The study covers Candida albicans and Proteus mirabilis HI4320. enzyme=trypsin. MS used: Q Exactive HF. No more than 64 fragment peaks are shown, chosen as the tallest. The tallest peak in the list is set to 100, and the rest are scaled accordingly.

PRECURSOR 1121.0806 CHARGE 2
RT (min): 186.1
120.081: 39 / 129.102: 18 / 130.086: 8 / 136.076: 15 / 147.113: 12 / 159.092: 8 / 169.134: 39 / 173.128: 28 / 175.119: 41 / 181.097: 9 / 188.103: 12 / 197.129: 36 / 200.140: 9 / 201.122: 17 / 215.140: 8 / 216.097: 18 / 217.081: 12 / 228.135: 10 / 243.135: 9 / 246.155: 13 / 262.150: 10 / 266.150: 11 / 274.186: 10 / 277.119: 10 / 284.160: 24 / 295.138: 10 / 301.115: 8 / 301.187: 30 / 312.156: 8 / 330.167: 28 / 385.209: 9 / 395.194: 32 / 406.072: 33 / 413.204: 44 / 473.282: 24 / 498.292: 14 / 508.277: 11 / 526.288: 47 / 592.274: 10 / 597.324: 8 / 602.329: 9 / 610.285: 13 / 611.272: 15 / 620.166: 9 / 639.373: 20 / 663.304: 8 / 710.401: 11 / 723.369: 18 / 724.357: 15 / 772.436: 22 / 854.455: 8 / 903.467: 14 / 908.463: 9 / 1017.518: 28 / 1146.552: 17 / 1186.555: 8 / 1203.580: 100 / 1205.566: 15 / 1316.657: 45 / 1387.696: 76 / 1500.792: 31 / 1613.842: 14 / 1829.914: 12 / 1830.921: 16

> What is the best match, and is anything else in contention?
NTPVSELIALGENMGLENLAR
Confidence in the match: almost certain

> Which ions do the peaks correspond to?
y1: 175.119
y2: 246.155
y4: 473.282
y5: 602.329
y7: 772.436
y8: 903.467
y9: 1017.518
y10: 1146.552
y11: 1203.580
y12: 1316.657
y13: 1387.696
y14: 1500.792
y15: 1613.842
y17: 1829.914
b2: 216.097
b8: 854.455
y11-NH3: 1186.555
b3-H2O: 295.138
b4-NH3: 395.194
b6-H2O: 610.285
b6-NH3: 611.272
b7-H2O: 723.369
b7-NH3: 724.357
b9-NH3: 908.463
a2: 188.103
PV-CO internal: 169.134
PV internal: 197.129
NL-CO internal: 200.140
EL-CO internal: 215.140
SE internal: 217.081
NL internal: 228.135
EL internal: 243.135
PVS-H2O internal: 266.150
PVS internal: 284.160
GEN internal: 301.115
SEL-H2O internal: 312.156
SEL internal: 330.167
TPVS internal: 385.209
PVSE internal: 413.204
PVSEL internal: 526.288
PVSELI internal: 639.373
y17 isotope: 1830.921